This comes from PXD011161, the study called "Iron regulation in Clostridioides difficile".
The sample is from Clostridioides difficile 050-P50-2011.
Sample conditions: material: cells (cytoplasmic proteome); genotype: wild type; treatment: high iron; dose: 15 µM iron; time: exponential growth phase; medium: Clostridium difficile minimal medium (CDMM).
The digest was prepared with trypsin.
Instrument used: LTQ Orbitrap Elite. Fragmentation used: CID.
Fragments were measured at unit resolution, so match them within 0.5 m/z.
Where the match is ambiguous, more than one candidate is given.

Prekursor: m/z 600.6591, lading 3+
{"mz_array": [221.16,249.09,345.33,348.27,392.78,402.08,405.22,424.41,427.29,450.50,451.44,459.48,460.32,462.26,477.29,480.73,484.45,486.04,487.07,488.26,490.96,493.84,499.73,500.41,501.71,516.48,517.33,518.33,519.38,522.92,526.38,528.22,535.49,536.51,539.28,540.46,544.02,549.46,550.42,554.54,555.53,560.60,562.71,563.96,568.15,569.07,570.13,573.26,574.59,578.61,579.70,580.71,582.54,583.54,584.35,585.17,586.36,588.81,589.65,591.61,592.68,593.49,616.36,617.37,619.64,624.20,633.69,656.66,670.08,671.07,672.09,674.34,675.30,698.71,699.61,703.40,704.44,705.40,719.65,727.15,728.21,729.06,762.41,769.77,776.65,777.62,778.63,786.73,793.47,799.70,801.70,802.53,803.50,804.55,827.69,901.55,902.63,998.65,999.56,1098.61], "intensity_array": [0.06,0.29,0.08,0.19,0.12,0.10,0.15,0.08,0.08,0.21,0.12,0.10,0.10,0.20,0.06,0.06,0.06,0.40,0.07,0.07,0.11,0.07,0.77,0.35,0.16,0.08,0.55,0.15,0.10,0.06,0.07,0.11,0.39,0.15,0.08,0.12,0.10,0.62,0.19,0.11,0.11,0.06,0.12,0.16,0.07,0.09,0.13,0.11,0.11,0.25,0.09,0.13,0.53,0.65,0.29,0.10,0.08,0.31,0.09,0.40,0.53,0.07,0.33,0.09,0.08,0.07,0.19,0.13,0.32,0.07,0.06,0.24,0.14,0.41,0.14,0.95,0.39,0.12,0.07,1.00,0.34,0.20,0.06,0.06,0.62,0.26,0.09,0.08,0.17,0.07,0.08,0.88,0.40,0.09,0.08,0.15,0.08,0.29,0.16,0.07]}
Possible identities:
#1 [Gln->pyro-Glu]-QHVGGPDKPVVSVGDVVK - 0.99
Mods: cyclisation to pyroglutamate on the N-terminus
Formula: C80H130N22O25
Monoisotopic mass: 1798.9577 Da
Matched intensity: 55%
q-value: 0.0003
Source protein: Electron transfer protein (prdC, A0AAX3H034)
Residues: 11-28
Neutral mass: 1798.955 Da
Residues whose order the peaks leave open: Q1-H2, P6-D7
Assigned peaks: 221.16: a2, 249.09: b2, 345.33: y3, 348.27: b3, 405.22: b4, 450.50: b9^2+, 460.32: y4, 462.26: b5, 486.04: b15^3+, 490.96: b10-H2O^2+ or y10-H2O^2+, 499.73: b10^2+ or y10^2+, 517.33: y5, 518.33: y5 isotope, 540.46: b11-H2O^2+, 549.46: b11^2+, 563.96: y11^2+ or y17^3+, 592.68: b12^2+, 616.36: y6, 617.37: y6 isotope, 670.08: y13^2+, 674.34: b7, 675.30: b7 isotope, 698.71: y14^2+, 703.40: y7, 704.44: y7 isotope, 727.15: y15^2+, 776.65: y16^2+, 802.53: y8, 803.50: y8 isotope, 827.69: b17^2+, 901.55: y9, 902.63: y9 isotope, 998.65: y10, 999.56: y10 isotope